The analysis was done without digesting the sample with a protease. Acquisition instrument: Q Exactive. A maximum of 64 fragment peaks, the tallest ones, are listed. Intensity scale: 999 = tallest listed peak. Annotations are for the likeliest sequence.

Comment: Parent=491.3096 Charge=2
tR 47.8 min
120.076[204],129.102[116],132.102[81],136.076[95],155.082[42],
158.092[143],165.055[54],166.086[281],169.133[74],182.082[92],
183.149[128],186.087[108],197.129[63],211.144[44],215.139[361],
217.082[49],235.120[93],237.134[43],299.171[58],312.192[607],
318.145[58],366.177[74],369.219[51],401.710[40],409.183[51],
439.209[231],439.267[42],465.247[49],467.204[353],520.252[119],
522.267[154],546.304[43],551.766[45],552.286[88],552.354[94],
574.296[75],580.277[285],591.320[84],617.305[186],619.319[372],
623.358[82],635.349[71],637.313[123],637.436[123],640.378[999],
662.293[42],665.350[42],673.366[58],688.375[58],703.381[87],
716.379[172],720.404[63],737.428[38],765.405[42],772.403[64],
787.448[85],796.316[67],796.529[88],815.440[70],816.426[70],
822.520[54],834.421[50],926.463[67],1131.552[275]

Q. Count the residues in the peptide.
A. 9 residues long.

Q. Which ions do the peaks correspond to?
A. 132.102 (y1); 158.092 (a2); 186.087 (b2); 299.171 (b3); 369.219 (b7^2); 439.267 (internal KVNP); 623.358 (b6-NH3); 640.378 (b6); 720.404 (b7-NH3); 737.428 (b7); 796.529 (y7)

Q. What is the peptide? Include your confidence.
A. {"NALKVNPIL": "98%"}

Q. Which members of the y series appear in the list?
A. y1 and y7.

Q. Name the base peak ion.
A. m/z 640.378 is b6: the first 6 residues (NALKVN), charge 1+.